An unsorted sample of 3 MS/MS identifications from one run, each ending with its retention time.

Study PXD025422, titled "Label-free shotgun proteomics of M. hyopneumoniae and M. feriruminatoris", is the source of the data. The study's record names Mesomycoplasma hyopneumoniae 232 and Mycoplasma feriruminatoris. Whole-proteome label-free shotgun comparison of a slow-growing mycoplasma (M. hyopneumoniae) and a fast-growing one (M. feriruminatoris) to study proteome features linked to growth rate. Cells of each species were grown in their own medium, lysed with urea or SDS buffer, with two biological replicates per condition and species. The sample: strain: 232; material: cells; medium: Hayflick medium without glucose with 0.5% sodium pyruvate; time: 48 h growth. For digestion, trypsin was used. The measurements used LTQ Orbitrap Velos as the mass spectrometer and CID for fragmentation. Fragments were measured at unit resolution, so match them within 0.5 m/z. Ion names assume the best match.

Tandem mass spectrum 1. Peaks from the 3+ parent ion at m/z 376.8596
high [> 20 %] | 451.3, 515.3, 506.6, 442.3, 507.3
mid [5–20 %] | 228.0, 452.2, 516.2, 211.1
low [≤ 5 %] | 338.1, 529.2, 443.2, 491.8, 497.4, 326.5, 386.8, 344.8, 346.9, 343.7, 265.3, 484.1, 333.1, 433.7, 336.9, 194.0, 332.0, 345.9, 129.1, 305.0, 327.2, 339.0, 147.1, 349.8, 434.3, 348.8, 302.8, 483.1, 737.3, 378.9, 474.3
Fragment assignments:
| m/z | ion |
|---|---|
| 529.2 | y(4) |
| 265.3 | y(4)(2+) |
| 386.8 | y(6)(2+) +QD |
| 451.3 | y(7)(2+) +E |
| 515.3 | y(8)(2+) +Q |
| 228.0 | b(2) +VQ |
| 491.8 | b(8)(2+) |
| 442.3 | y(7)-H2O(2+) |
| 211.1 | b(2)-NH3 |
Top candidate: VQEQDRPEK, 0.99
Recorded at 10.6 min

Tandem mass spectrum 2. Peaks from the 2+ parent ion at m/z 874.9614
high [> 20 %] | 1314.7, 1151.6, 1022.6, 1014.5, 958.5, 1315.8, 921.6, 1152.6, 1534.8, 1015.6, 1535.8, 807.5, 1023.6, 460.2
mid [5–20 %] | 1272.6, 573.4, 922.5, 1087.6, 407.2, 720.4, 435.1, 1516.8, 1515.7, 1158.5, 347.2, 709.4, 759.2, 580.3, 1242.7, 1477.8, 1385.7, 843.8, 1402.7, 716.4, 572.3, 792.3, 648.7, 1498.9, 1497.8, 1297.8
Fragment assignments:
| m/z | ion |
|---|---|
| 347.2 | y(3) +ISK |
| 460.2 | y(4) +L |
| 573.4 | y(5) +L |
| 720.4 | y(6) +F |
| 807.5 | y(7) +S |
| 921.6 | y(8) +N |
| 1022.6 | y(9) +T |
| 1151.6 | y(10) +E |
| 1314.7 | y(11) +Y |
| 1477.8 | y(12) +Y |
| 1534.8 | y(13) +G |
| 435.1 | b(4) |
| 1402.7 | b(12) |
| 1515.7 | b(13) +I |
| 1516.8 | y(13)-H2O |
| 580.3 | b(5)-H2O |
| 709.4 | b(6)-H2O |
| 1158.5 | b(10)-H2O |
| 1272.6 | b(11)-NH3 |
| 1385.7 | b(12)-NH3 |
| 1497.8 | b(13)-H2O |
| 407.2 | a(4) |
| 922.5 | y(8) isotope |
| 1023.6 | y(9) isotope |
| 1152.6 | y(10) isotope |
| 1315.8 | y(11) isotope |
| 1535.8 | y(13) isotope |
Top candidate: TLGYYETNSFLLISK, 0.99
Recorded at 91.4 min

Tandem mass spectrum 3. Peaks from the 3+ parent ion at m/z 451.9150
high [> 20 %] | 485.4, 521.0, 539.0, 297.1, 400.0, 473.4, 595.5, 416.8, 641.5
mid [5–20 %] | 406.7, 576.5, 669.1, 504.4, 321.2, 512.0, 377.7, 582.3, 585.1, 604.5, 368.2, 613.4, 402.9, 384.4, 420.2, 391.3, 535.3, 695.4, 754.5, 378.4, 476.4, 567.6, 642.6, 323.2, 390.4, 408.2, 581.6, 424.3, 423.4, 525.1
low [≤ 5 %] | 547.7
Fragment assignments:
| m/z | ion |
|---|---|
| 391.3 | y(3) +MIK |
| 504.4 | y(4) +L |
| 641.5 | y(5) +H |
| 321.2 | y(5)(2+) |
| 754.5 | y(6) +I |
| 377.7 | y(6)(2+) |
| 485.4 | y(8)(2+) +SQ |
| 521.0 | y(9)(2+) +A |
| 585.1 | y(10)(2+) +Q |
| 613.4 | y(11)(2+) +G |
| 512.0 | y(9)-H2O(2+) |
| 297.1 | b(3)-NH3 |
| 368.2 | b(4)-NH3 |
| 582.3 | b(6)-H2O |
| 695.4 | b(7)-H2O |
| 416.8 | b(8)-H2O(2+) |
| 473.4 | b(9)-H2O(2+) |
| 539.0 | b(10)-H2O(2+) |
| 595.5 | b(11)-H2O(2+) |
| 604.5 | b(11)(2+) or y(11)-H2O(2+) |
| 642.6 | y(5) isotope |
Top candidate: QGQASQIHLMIK, 0.99
Recorded at 53.1 min